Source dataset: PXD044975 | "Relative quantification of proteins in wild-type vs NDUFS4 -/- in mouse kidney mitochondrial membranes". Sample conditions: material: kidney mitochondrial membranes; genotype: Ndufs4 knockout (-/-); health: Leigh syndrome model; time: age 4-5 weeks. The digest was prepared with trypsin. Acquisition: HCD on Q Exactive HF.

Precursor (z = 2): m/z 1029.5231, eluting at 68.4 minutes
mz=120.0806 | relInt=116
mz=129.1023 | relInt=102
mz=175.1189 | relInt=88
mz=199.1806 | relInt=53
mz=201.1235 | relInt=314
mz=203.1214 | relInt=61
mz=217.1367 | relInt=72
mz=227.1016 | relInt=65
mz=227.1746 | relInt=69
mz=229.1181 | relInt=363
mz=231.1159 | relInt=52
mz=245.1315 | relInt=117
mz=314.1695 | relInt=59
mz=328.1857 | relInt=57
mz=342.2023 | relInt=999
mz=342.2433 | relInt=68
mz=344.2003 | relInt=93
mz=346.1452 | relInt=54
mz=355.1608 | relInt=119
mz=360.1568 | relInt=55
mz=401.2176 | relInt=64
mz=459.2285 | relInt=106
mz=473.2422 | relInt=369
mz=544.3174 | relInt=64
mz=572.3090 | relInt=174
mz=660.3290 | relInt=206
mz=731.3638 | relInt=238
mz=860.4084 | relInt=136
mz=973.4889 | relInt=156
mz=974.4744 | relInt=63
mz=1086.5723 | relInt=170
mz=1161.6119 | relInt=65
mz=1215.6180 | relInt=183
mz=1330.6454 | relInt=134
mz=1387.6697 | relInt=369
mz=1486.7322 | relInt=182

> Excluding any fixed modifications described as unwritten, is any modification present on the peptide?
Yes, the peptide bears deamidation on N8.

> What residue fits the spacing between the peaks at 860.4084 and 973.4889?
The gap amounts to 113.0805; the matching residue is leucine or isoleucine (L/I) at residue mass 113.0841.

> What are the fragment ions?
- y1+, 175.1189
- y5+, 660.3290
- y6+, 731.3638
- y7+, 860.4084
- y8+, 973.4889
- y9+, 1086.5723
- y10+, 1215.6180
- y11+, 1330.6454
- y12+, 1387.6697
- y13+, 1486.7322
- b2+, 229.1181
- b3+, 342.2023
- b4+, 473.2422
- b5+, 572.3090
- a2+, 201.1235
- a5+, 544.3174
- int(IL-CO), 199.1806
- int(MV-CO), 203.1214
- int(LM-CO), 217.1367
- int(IL), 227.1746
- int(MV), 231.1159
- int(LM), 245.1315
- int(IEA), 314.1695
- int(LMV), 344.2003

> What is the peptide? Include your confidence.
DILMVVGN[Deamidated]EIIEAPMAWR (high, 99%)

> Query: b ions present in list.
b2, b3, b4 and b5.

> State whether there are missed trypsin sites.
No, none.